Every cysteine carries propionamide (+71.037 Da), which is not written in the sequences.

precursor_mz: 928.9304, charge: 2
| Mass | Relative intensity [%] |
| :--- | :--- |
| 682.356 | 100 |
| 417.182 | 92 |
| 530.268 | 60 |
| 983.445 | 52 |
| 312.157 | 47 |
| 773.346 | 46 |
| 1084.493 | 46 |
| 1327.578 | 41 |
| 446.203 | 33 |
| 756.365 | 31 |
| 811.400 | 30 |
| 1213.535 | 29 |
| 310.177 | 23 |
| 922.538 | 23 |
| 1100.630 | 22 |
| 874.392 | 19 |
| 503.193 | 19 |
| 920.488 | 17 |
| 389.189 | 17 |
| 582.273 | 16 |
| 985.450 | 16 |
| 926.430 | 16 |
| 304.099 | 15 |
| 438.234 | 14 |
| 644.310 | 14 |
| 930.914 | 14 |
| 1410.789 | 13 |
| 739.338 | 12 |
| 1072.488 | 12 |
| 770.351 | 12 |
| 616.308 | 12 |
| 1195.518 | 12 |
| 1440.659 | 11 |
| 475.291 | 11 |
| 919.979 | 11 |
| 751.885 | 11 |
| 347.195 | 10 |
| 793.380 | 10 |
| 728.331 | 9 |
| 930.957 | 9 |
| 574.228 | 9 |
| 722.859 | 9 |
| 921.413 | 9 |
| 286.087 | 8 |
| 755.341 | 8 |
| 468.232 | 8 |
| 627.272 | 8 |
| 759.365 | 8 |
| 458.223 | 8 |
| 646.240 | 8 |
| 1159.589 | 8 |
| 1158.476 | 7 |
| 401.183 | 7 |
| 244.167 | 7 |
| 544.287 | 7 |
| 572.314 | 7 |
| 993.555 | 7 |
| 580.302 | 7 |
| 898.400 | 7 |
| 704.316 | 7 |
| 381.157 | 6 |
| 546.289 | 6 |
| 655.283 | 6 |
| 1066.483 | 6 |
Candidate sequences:
1) [+27.9949]-TCLLNETGDEPFQYK (prob. 0.90)
Mods: formylation on the N-terminus
Calculated mass: 1855.8298 Da
Intensity explained: 60%
Bond coverage: 11 of 14
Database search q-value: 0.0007
From protein: Glutamine synthetase (GLUL, P15104)
Position in protein: 358-372
Observed mass: 1855.846 Da
Order not fixed by the main ion series: T1-C2, P11-F12, Y14-K15
Peaks accounted for:
286.087 b2-18
304.099 b2
310.177 y2
389.189 a3
417.182 b3
438.234 y3
458.223 internal-LNET
530.268 b4
616.308 a5
627.272 b5-17
644.310 b5
655.283 y11-18^2
682.356 y5
755.341 b6-18
773.346 b6
793.380 y6-18
811.400 y6
874.392 b7
926.430 y7
983.445 y8
1066.483 y9-18
1084.493 y9
1158.476 b10-17
1195.518 y10-18
1213.535 y10
1327.578 y11
1440.659 y12

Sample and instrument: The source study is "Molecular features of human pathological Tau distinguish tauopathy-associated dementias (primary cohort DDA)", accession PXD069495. Source species: Homo sapiens. Sample details: material: cerebral cortex; clinical group: chronic traumatic encephalopathy; extract: sarkosyl-insoluble fraction. Digestion was done with trypsin. The data come from timsTOF Pro.